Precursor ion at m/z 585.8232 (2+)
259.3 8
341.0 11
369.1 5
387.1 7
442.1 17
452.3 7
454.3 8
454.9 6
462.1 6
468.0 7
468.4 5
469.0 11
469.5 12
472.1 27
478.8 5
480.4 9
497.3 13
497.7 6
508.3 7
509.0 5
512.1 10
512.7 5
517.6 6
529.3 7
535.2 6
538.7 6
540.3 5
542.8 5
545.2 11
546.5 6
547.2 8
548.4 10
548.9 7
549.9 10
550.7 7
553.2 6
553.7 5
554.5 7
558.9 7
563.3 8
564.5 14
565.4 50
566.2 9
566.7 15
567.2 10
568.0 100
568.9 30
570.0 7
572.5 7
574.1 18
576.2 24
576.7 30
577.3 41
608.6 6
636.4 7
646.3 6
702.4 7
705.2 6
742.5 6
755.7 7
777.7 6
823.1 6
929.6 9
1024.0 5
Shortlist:
  LKLNLPSQEE 90%
Chemical formula: C51H87N13O18
Theoretical neutral mass: 1169.6292 Da
Explained intensity: 20%
Cleavages seen: 2 of 9
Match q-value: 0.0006
Source protein: Small ribosomal subunit protein mS78 (rPPR3a) (At1g55890, Q9LG23)
Location: 389-398
Organism: Arabidopsis thaliana
Measured neutral mass: 1169.632 Da
Order taken from the database: L1-K2, L3-N4, L5-E10
Fragment ions: 259.3 [y2-H2O] | 387.1 [y3-H2O] | 452.3 [b4-NH3] | 469.5 [b4] | 554.5 [a5] | 564.5 [b5-H2O] | 565.4 [b5-NH3] | 576.7 [p-H2O++] | 702.4 [y6] | 929.6 [y8]

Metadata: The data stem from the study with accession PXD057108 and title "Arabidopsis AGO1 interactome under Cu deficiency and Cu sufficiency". Sampled organism(s): Arabidopsis thaliana. Recorded for this sample: strain: Col-0; material: seedlings; time: 12 days growth; extract: Strep-Tactin affinity purification of TST-AGO1 complexes. Peptides were produced with trypsin as the protease. Instrument used: Orbitrap Fusion. Fragmentation used: CID. Fragments were measured at unit resolution, so match them within 0.5 m/z.